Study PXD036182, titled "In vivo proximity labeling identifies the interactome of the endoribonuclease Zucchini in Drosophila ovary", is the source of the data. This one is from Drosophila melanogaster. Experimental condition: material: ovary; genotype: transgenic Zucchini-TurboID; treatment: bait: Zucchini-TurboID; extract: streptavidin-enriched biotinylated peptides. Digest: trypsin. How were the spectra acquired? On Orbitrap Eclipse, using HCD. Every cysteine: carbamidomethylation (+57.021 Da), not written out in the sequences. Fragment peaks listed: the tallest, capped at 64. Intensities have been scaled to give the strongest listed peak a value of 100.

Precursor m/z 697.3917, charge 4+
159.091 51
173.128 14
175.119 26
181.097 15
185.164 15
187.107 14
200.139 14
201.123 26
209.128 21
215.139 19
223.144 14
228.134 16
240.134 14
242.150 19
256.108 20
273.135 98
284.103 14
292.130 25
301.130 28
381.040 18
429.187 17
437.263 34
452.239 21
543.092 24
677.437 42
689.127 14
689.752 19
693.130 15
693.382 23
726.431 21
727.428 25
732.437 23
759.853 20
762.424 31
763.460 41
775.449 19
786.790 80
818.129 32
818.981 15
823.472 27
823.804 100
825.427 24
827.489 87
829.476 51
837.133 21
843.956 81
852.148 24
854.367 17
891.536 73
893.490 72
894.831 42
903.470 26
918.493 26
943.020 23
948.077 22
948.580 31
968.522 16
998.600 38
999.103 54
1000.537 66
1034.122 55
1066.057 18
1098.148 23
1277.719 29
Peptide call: NWQYQATIKQGDLLLNRIQKLSR
Conf.: near certain
Next best: none
PTMs: none
Chemical formula: C124H204N38O35
Error: +0.9 ppm
Matched intensity: 53%
From protein: 26S proteasome non-ATPase regulatory subunit 6 (Rpn7, Q9V3G7)
Taxon: Drosophila melanogaster
Order not fixed by the main ion series: N1-W2, G11-D12, L13-S22
Peak identities:
159.091  imm W
173.128  int. LS-CO
175.119  y1
200.139  int. LN-CO
201.123  int. LS
215.139  int. TI
228.134  int. LN
242.150  int. IQ
273.135  a2
284.103  b2-NH3
292.130  int. QY
301.130  b2
429.187  b3
677.437  y11++
689.752  y18+++
693.130  parent-NH3++++
693.382  parent-NH3++++ iso1
726.431  y12-NH3++
732.437  y19+++
763.460  y13++
786.790  y20+++
818.981  y14-NH3++
827.489  y14++
829.476  y21+++
891.536  y15++
948.077  y16++
948.580  y16++ iso1
998.600  y17++
999.103  y17++ iso1
1034.122  y18++
1098.148  y19++